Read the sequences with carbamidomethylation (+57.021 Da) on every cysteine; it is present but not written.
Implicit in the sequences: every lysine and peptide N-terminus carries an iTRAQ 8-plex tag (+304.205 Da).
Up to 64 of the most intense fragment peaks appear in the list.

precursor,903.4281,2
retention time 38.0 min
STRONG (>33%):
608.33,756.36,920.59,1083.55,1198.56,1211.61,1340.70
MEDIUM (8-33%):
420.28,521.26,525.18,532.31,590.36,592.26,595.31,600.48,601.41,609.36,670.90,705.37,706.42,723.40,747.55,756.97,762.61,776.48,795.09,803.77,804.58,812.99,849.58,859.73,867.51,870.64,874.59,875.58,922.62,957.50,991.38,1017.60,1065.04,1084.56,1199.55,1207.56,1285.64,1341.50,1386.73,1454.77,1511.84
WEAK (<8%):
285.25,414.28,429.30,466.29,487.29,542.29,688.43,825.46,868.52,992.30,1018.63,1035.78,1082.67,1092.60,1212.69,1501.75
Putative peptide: DTSPGSAYQEGGGLY, 99%
Calculated monoisotopic mass: 1804.8422 Da | Matched intensity: 61% | Bond coverage: 11 of 14 | Observed mass: 1804.842 Da | Termini: one end was not made by the enzyme | Order not shown by the fragments: G5-S6, L14-Y15
Identified fragments: {"b(1)": 420.28, "y(5)": 466.29, "b(2)": 521.26, "b(3)-H2O": 590.36, "y(6)": 595.31, "b(3)": 608.33, "b(3) iso1": 609.36, "b(4)-NH3": 688.43, "b(4)": 705.37, "b(4) iso1": 706.42, "y(7)": 723.40, "b(6)": 849.58, "b(7)": 920.59, "y(9)": 957.50, "b(8)": 1083.55, "b(8) iso1": 1084.56, "y(12)": 1198.56, "y(12) iso1": 1199.55, "b(9)": 1211.61, "b(9) iso1": 1212.69, "y(13)": 1285.64, "b(10)": 1340.70, "b(10) iso1": 1341.50, "y(14)": 1386.73, "b(12)": 1454.77, "b(13)": 1511.84}

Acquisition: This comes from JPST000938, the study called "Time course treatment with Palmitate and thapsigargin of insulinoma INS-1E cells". The sample under study is from Rattus rattus. Conditions of this sample: material: INS-1E insulinoma cells; strain: INS-1E. Cleavage enzyme: trypsin. Fragment spectra were generated by CID and measured on LTQ Orbitrap Velos. MS2 resolution: low (0.5 m/z tolerance).